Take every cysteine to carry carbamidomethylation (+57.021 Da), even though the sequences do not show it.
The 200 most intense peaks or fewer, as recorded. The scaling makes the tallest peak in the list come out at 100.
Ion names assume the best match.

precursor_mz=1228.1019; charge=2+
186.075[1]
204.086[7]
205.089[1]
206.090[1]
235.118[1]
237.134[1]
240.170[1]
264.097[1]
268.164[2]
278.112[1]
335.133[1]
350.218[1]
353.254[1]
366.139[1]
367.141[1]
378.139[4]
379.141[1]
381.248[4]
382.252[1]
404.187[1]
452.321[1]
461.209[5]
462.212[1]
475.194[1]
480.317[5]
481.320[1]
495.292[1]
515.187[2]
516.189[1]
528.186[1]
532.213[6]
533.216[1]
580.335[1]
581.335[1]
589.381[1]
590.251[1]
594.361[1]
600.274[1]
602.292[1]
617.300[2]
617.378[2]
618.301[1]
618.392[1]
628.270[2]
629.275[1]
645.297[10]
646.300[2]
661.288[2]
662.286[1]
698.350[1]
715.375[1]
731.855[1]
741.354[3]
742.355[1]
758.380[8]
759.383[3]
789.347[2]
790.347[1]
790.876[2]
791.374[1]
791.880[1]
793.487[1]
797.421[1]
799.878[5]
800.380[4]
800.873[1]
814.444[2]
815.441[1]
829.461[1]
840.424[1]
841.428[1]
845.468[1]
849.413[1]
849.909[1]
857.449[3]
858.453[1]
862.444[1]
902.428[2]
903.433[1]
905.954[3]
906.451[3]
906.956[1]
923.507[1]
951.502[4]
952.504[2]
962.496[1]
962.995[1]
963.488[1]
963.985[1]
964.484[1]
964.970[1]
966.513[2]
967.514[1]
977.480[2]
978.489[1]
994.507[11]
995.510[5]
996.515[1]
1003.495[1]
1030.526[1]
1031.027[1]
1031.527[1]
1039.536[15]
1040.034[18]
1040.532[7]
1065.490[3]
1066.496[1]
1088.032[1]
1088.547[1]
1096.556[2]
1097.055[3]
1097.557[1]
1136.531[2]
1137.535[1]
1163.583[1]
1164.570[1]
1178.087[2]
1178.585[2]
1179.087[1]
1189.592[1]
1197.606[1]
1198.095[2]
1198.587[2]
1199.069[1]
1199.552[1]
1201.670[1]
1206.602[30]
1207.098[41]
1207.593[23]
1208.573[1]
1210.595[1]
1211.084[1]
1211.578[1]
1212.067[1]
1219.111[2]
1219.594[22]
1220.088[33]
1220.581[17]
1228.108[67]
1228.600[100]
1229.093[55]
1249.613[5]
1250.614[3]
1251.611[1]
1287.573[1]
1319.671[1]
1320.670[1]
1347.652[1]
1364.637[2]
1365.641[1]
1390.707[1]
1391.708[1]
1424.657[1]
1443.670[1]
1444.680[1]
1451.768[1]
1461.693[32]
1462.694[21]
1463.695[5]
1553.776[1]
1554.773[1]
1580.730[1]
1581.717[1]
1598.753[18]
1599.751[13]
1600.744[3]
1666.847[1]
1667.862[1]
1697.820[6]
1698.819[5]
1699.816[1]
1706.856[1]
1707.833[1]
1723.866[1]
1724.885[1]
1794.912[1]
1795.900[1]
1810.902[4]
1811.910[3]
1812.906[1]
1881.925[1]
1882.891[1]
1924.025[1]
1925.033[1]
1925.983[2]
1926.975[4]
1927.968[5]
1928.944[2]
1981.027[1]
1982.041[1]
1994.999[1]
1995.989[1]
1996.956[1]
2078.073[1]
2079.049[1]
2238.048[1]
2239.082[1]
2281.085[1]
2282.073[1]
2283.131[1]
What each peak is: {"404.19": "y(4)", "461.21": "y(5) +G", "590.25": "y(6) +E", "661.29": "y(7) +A", "789.35": "y(8) +Q", "902.43": "y(9) +L", "1065.49": "y(10) +Y", "1136.53": "y(11) +A", "1249.61": "y(12) +L", "1364.64": "y(13) +D", "1461.69": "y(14) +P", "1598.75": "y(15) +H", "799.88": "y(15)++", "1697.82": "y(16) +V", "849.41": "y(16)++", "1810.90": "y(17) +L", "905.95": "y(17)++", "962.50": "y(18)++ +L", "2078.07": "y(20) +PG", "1039.54": "y(20)++", "1096.56": "y(21)++ +N", "1178.09": "y(22)++ +Y", "264.10": "b(2) +[Carbamyl]-GY", "378.14": "b(3) +N", "475.19": "b(4) +P", "532.21": "b(5) +G", "645.30": "b(6) +L", "758.38": "b(7) +L", "857.45": "b(8) +V", "994.51": "b(9) +H", "1319.67": "b(12) +PDL", "1390.71": "b(13) +A", "1553.78": "b(14) +Y", "1666.85": "b(15) +L", "1794.91": "b(16) +Q", "1995.00": "b(18) +AE", "2281.09": "b(22)", "1443.67": "y(14)-H2O", "1580.73": "y(15)-H2O", "1581.72": "y(15)-NH3", "790.88": "y(15)-H2O++", "1030.53": "y(20)-H2O++", "1031.03": "y(20)-NH3++", "1088.03": "y(21)-NH3++", "515.19": "b(5)-NH3", "628.27": "b(6)-NH3", "741.35": "b(7)-NH3", "840.42": "b(8)-NH3", "977.48": "b(9)-NH3", "617.30": "a(6)", "966.51": "a(9)", "1219.59": "p-NH3++", "1228.11": "p++", "235.12": "int(HP)", "237.13": "int(VH)", "268.16": "int(PGL)", "278.11": "int(YN)", "350.22": "int(LVH)", "381.25": "int(PGLL)", "480.32": "int(PGLLV)", "617.38": "int(PGLLVH)", "379.14": "b(3) isotope", "382.25": "int(PGLL) isotope", "462.21": "y(5) isotope", "481.32": "int(PGLLV) isotope", "516.19": "b(5)-NH3 isotope", "533.22": "b(5) isotope", "618.30": "a(6) isotope", "629.28": "b(6)-NH3 isotope", "646.30": "b(6) isotope", "662.29": "y(7) isotope", "742.36": "b(7)-NH3 isotope", "759.38": "b(7) isotope", "790.35": "y(8) isotope", "791.37": "y(15)-H2O++ isotope", "791.88": "y(15)-H2O++ 2nd isotope", "800.38": "y(15)++ isotope", "841.43": "b(8)-NH3 isotope", "849.91": "y(16)++ isotope", "858.45": "b(8) isotope", "903.43": "y(9) isotope", "906.45": "y(17)++ isotope", "906.96": "y(17)++ 2nd isotope", "963.00": "y(18)++ isotope", "967.51": "a(9) isotope", "978.49": "b(9)-NH3 isotope", "995.51": "b(9) isotope", "996.52": "b(9) 2nd isotope", "1031.53": "y(20)-NH3++ isotope", "1040.03": "y(20)++ isotope", "1040.53": "y(20)++ 2nd isotope", "1066.50": "y(10) isotope", "1097.06": "y(21)++ isotope", "1097.56": "y(21)++ 2nd isotope", "1137.54": "y(11) isotope", "1178.59": "y(22)++ isotope", "1179.09": "y(22)++ 2nd isotope", "1220.09": "p-NH3++ isotope", "1220.58": "p-NH3++ 2nd isotope", "1228.60": "p++ isotope", "1229.09": "p++ 2nd isotope", "1250.61": "y(12) isotope", "1251.61": "y(12) 2nd isotope", "1320.67": "b(12) isotope", "1365.64": "y(13) isotope", "1391.71": "b(13) isotope", "1444.68": "y(14)-H2O isotope", "1462.69": "y(14) isotope", "1463.70": "y(14) 2nd isotope", "1554.77": "b(14) isotope", "1599.75": "y(15) isotope", "1600.74": "y(15) 2nd isotope", "1667.86": "b(15) isotope", "1698.82": "y(16) isotope", "1699.82": "y(16) 2nd isotope", "1811.91": "y(17) isotope", "1812.91": "y(17) 2nd isotope", "1995.99": "b(18) isotope", "2282.07": "b(22) isotope"}
Proposed peptide: [Carbamyl]-GYNPGLLVHPDLAYLQAEGGGDR
Chance of being right: 99%
Other candidates: none
Mods: carbamylation on the N-terminus
Calculated mass: 2454.1928 Da
Error: -1.4 ppm
Matched intensity: 78%
Bond coverage: 20 of 22
From protein: Nuclear factor NF-kappa-B p105 subunit (NFKB1, P19838)
Protein positions: 164-186
Protein's organism: Homo sapiens
Measured neutral mass: 2454.189 Da
Residues whose order the peaks leave open: G20-D22

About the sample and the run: Organism of origin: Homo sapiens. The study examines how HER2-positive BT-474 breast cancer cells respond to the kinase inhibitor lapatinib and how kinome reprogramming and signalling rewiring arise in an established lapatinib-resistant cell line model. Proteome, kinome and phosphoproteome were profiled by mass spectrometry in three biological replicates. Conditions of this sample: strain: BT-474; material: cultured breast cancer cells; extract: full proteome, hydrophilic strong anion exchange fractionation; fraction: 19. enzyme=trypsin. Fragmentation used: HCD.